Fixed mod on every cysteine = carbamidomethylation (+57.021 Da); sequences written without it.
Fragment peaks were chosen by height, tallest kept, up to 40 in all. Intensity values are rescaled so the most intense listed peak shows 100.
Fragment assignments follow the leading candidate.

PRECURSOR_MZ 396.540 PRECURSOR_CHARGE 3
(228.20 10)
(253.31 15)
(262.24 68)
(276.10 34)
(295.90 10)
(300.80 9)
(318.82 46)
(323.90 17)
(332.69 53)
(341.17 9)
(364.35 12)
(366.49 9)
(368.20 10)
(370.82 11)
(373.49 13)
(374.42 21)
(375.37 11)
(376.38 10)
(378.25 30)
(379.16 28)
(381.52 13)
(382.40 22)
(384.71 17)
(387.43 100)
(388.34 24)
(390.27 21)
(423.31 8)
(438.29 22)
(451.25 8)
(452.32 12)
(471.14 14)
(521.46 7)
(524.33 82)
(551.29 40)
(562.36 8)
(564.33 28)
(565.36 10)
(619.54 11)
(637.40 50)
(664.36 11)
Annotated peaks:
* 423.31 = y(3)
* 524.33 = y(4)
* 637.40 = y(5)
* 438.29 = b(4)
* 551.29 = b(5)
* 276.10 = b(5)++
* 664.36 = b(6)
* 332.69 = b(6)++
* 521.46 = b(9)++
Candidate: GHNEIITEFK (firm)
Elemental formula: C53H82N14O17; Calculated mass: 1186.5982 Da; Bonds covered: 5 of 9; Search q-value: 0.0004; Protein match: Inosose isomerase (iolI, P42419); Position in protein: 78-87; Species: Bacillus subtilis

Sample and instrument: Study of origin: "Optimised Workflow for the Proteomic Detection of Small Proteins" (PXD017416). Source organism: Bacillus subtilis subsp. subtilis str. 168. The sample: strain: 168 trp+; material: cells; extract: Lys-C digest; method: LTQ Orbitrap Elite, CID. Fragmentation used: CID. Fragment m/z values are accurate only to about 0.5.